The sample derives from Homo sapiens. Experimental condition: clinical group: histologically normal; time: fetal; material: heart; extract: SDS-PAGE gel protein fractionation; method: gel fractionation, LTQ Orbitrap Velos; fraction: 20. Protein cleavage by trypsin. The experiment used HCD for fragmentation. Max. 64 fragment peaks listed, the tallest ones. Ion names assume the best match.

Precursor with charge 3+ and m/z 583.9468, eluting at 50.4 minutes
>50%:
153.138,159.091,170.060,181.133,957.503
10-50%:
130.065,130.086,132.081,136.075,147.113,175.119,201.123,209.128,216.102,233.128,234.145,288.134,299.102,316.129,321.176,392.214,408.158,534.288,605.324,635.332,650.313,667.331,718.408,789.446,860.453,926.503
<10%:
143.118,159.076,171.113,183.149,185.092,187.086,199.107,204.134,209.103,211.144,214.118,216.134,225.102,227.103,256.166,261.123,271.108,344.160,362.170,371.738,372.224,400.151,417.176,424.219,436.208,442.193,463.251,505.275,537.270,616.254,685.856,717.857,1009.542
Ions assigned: y1 147.113; y2 234.145; y3 321.176; y4 392.214; y5 463.251; y6 534.288; y7 605.324; y8 718.408; y9 789.446; y10 926.503; y11^2+ 537.270; y13^2+ 667.331; y14^2+ 717.857; b2 316.129; b3 417.176; y1-NH3 130.086; y2-H2O 216.134; y11-CH4SO 1009.542; y11-CH4SO^2+ 505.275; y13-CH4SO^2+ 635.332; y14-CH4SO^2+ 685.856; a2 288.134; int AAA 214.118; int ALA 256.166; int TPY-H2O 344.160; int TPY 362.170; int PYM(ox) 408.158; int PYM(ox)HA 616.254; imm(Y) 136.075; imm(W) 159.091
Likeliest peptide: WETPYM(ox)HALAAAASSK, firm, 99%
PTMs: oxidation on M6 | Molecular formula: C78H116N20O24S | Precursor mass error: -0.4 ppm | Matched intensity: 44%